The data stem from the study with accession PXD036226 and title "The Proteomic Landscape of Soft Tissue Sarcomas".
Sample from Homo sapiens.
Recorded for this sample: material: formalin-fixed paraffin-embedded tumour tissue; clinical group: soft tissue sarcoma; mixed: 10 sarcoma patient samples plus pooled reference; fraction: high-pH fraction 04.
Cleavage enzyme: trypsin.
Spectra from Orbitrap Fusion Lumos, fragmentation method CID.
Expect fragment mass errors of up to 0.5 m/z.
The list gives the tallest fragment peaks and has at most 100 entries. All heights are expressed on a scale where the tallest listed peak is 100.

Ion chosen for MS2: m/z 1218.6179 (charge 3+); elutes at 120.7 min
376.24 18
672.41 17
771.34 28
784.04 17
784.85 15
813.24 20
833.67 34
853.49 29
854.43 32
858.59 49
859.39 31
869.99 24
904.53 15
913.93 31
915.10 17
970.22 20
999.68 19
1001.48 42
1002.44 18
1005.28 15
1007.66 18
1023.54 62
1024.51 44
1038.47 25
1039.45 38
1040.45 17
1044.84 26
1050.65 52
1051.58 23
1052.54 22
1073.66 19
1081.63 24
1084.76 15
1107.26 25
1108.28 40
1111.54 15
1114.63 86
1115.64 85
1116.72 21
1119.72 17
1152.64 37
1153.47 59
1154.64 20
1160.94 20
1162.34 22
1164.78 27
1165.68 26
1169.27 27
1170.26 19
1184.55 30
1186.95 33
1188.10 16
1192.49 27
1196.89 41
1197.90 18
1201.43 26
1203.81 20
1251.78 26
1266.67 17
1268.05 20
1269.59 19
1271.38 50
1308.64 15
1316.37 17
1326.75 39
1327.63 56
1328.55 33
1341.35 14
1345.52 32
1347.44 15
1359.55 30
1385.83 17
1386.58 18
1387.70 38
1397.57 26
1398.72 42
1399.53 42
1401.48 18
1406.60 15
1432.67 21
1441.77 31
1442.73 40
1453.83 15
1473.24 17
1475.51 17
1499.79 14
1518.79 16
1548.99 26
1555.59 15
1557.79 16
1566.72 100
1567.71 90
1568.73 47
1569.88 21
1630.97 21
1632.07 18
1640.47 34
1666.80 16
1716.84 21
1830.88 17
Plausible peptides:
  (+229.16)-SPEEVTELVLDNC(+57.02)LC(+57.02)VN(+0.98)GEIEGLNDTFK(+229.16) | 75%
Peaks accounted for: 376.24 is y1+ | 853.49 is y5+ | 1023.54 is y7+ | 1152.64 is y8+ | 1566.72 is y12+ | 784.04 is y12++ | 833.67 is y13++ | 913.93 is y14++ | 970.22 is y15++ | 1107.26 is y17++ | 1164.78 is y18++ | 1327.63 is y21++ | 672.41 is b4+ | 771.34 is b5+ | 1001.48 is b7+ | 1114.63 is b8+ | 1326.75 is b10+ | 1441.77 is b11+ | 1044.84 is b16++ | 1251.78 is b20++ | 1316.37 is b21++ | 1401.48 is b23++ | 854.43 is b6-H2O+ | 1308.64 is b10-H2O+ | 1630.97 is b27-H2O++ | 1002.44 is b7+ isotope | 1024.51 is y7+ isotope | 1567.71 is y12+ isotope